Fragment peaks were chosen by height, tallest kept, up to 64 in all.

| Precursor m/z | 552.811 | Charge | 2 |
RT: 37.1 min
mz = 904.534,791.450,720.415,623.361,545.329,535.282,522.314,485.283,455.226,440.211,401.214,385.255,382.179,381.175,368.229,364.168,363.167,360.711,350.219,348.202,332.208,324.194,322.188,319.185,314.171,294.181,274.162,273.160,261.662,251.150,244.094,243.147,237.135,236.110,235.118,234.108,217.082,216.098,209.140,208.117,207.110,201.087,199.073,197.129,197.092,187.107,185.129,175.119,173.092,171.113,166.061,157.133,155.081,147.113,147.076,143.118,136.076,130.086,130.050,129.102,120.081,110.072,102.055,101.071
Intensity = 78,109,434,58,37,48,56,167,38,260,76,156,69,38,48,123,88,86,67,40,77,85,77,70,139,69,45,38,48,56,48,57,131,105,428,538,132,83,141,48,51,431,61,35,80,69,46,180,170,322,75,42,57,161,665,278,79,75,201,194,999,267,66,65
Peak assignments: 102.055 is immonium E, 110.072 is immonium H, 173.092 is a2, 175.119 is y1, 201.087 is b2, 314.171 is b3, 348.202 is internal HPI, 360.711 is y6²⁺, 368.229 is y3-NH3, 385.255 is y3, 522.314 is y4, 623.361 is y5, 720.415 is y6, 791.450 is y7, 904.534 is y8
Proposed peptide: AELAPTHPIR
Chance of being right: 99%
Modifications: none | Theoretical neutral mass: 1103.6087 Da | Matched intensity: 25% | Backbone bonds with an ion: 7 of 9 | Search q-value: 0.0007 | Cleavage: one end was not made by the enzyme

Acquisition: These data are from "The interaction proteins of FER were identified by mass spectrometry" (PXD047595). The sample is from Arabidopsis thaliana. The sample: genotype: FER-GFP transgenic; treatment: FER-GFP pull-down. The peptides result from digestion with trypsin. The instrument was Q Exactive Plus, and the fragmentation method was HCD.